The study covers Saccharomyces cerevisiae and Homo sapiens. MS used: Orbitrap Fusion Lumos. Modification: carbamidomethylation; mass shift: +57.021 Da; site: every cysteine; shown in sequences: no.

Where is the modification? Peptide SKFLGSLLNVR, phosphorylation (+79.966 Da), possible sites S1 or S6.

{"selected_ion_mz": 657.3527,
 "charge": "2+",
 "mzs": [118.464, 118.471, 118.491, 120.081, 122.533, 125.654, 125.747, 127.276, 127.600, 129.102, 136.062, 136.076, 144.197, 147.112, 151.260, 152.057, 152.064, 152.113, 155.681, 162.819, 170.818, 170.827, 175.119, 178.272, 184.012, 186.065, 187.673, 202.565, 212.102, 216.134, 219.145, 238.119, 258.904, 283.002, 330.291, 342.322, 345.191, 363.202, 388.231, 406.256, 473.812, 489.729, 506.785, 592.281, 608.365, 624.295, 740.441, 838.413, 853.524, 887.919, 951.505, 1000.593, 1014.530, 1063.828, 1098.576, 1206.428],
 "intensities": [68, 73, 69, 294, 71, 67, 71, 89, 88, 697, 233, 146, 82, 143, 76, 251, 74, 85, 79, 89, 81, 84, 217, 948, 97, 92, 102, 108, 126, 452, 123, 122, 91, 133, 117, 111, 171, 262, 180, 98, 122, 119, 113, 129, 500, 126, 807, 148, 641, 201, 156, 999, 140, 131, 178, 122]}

When tested against b2 at 216.134, b3 at 363.202 and y9 at 1098.576, the placement at S6 holds and the placement at S1 does not. The site is S6, that is, SKFLGS(ph)LLNVR.

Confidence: 0.99
Assigned peaks: 120.08 = imm. F, 175.12 = y1, 216.13 = b2, 345.19 = b3-18, 363.20 = b3, 388.23 = y3, 608.37 = precursor-98(2+), 740.44 = y7-98, 838.41 = y7, 853.52 = y8-98, 951.51 = y8, 1000.59 = y9-98, 1098.58 = y9